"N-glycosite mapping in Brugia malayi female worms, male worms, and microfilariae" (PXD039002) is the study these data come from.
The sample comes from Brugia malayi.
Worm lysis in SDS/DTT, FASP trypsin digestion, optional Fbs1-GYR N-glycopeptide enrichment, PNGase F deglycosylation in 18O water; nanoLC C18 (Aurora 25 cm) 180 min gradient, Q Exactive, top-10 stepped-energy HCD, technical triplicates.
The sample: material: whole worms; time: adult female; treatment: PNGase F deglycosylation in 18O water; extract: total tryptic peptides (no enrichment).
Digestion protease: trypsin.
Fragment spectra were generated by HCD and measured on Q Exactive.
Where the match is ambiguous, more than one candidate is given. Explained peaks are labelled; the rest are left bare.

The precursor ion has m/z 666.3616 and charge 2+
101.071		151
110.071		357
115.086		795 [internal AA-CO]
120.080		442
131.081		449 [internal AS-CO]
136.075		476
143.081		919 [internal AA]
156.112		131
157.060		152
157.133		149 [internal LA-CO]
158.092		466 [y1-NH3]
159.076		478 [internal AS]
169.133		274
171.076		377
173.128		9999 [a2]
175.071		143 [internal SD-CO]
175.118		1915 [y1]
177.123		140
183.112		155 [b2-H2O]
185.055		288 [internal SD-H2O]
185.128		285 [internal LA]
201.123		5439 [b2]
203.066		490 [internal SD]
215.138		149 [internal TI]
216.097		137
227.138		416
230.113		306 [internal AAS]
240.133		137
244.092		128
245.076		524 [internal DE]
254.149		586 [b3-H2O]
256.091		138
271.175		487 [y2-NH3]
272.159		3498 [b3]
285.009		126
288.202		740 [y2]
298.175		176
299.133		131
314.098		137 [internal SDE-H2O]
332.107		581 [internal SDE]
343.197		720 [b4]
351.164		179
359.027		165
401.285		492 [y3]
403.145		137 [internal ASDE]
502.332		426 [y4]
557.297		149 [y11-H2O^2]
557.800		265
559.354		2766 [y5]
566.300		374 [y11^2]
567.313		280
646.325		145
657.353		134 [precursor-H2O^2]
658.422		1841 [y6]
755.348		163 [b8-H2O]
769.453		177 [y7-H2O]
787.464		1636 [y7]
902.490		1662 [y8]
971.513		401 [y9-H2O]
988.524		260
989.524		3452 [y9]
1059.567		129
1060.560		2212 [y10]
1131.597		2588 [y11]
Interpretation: SLAASDEVGTILR
Assignment confidence: 0.99
Runners-up: none found
Modified residues: none
Calculated monoisotopic mass: 1330.7092 Da
Matched intensity: 90%
Bond coverage: 11 of 12
Protein: D-lactate dehydratase (Bm1804, A0A0H5S602)
Neutral mass: 1330.709 Da
Specificity: one end was not made by the enzyme
Residues the ladder does not order: S1-L2